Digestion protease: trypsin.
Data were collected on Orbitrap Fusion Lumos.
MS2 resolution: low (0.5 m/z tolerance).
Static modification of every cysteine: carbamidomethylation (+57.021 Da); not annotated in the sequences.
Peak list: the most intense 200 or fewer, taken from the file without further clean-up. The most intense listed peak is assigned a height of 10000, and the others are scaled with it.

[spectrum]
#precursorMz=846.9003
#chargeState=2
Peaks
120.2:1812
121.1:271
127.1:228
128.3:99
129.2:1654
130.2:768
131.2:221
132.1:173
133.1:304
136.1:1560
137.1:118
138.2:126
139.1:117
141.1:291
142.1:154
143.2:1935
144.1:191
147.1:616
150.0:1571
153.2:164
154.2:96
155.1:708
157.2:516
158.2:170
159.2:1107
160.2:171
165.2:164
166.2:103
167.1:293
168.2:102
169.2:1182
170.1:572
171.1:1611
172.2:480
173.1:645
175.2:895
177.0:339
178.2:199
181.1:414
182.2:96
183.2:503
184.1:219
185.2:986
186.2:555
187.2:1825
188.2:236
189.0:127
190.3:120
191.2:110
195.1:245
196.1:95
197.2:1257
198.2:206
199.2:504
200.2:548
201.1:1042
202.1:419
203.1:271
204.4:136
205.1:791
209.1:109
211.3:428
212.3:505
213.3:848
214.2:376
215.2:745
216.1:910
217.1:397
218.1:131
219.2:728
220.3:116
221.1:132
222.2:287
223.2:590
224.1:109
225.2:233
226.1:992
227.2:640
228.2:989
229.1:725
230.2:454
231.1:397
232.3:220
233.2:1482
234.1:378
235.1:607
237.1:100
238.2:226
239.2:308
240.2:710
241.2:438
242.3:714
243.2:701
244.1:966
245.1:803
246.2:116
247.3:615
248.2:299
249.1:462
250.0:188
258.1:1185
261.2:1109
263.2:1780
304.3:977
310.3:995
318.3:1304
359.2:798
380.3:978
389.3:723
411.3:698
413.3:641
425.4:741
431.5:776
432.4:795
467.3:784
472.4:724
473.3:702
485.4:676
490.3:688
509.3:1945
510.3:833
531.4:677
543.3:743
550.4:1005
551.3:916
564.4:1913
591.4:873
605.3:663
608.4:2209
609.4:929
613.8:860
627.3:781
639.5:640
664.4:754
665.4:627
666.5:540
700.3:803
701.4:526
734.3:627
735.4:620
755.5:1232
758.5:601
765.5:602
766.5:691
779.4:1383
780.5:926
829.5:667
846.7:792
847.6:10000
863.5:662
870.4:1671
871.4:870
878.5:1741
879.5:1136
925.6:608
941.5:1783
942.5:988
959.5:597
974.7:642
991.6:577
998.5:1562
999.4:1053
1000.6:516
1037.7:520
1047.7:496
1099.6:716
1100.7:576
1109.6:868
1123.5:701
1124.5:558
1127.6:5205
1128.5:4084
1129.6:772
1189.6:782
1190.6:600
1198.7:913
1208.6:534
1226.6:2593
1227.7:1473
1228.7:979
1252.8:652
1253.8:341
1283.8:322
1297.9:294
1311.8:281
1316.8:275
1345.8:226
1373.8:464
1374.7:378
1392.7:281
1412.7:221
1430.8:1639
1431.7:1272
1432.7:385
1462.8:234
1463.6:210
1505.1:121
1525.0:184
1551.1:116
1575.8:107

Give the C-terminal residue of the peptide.
M, that is, methionine.

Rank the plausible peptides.
#1 LEHEVFDAGEVFGIM	very strong, 99%

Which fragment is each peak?
- 150.0: y1
- 263.2: y2
- 467.3: y4
- 243.2: b2
- 380.3: b3
- 509.3: b4
- 608.4: b5
- 755.5: b6
- 870.4: b7
- 941.5: b8
- 998.5: b9
- 1127.6: b10
- 564.4: b10(2+)
- 1226.6: b11
- 1430.8: b13
- 133.1: y1-NH3
- 225.2: b2-H2O
- 1208.6: b11-H2O
- 1412.7: b13-H2O
- 215.2: a2
- 120.2: immonium F
- 510.3: b4 isotope
- 609.4: b5 isotope
- 871.4: b7 isotope
- 942.5: b8 isotope
- 999.4: b9 isotope
- 1128.5: b10 isotope
- 1227.7: b11 isotope
- 1431.7: b13 isotope

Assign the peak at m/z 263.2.
What appears at m/z 263.2 is y2, namely the last 2 residues (IM), charge 1+.

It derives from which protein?
Tubulin--tyrosine ligase-like protein 12 (TTLL12, Q14166), residues 56 to 70.

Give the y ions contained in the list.
y1, y2 and y4.